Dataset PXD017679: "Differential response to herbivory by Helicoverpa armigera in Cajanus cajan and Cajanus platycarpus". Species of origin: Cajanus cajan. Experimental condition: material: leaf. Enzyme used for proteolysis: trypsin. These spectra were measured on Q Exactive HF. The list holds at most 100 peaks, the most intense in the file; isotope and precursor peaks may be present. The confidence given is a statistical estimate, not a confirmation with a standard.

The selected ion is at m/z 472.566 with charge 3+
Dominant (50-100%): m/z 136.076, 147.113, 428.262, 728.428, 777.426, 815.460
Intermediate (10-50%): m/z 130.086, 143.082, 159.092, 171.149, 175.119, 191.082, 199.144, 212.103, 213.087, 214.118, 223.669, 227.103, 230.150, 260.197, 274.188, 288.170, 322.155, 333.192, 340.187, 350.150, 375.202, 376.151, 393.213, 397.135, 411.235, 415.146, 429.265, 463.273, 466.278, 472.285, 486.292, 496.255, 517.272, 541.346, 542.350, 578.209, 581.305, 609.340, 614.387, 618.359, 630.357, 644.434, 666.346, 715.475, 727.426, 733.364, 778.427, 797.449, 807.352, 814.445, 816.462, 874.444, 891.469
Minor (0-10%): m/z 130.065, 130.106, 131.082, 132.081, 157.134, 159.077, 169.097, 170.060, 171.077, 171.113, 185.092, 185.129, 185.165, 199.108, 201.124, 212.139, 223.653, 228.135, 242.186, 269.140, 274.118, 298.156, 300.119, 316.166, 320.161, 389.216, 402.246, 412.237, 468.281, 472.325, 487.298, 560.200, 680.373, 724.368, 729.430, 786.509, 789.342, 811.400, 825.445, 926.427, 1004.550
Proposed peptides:
1. TKYPDSDLYWK	medium
2. TKYPDSDIYWK	very low
Mass alone cannot separate the I and L versions.
Peak assignments for the first candidate:
mz,ion
136.076,immonium Y
147.113,y(1)
496.255,y(3)
333.192,y(2)
159.092,immonium W
393.213,b(3)
130.086,y(1)-NH3
415.146,internal PDSD
230.150,b(2)
609.340,y(4)
375.202,b(3)-H2O
376.151,internal YPD
807.352,b(7)
389.216,internal KYP
811.400,y(6)
316.166,y(2)-NH3
789.342,b(7)-H2O
724.368,y(5)
212.139,b(2)-H2O
926.427,y(7)
300.119,internal PDS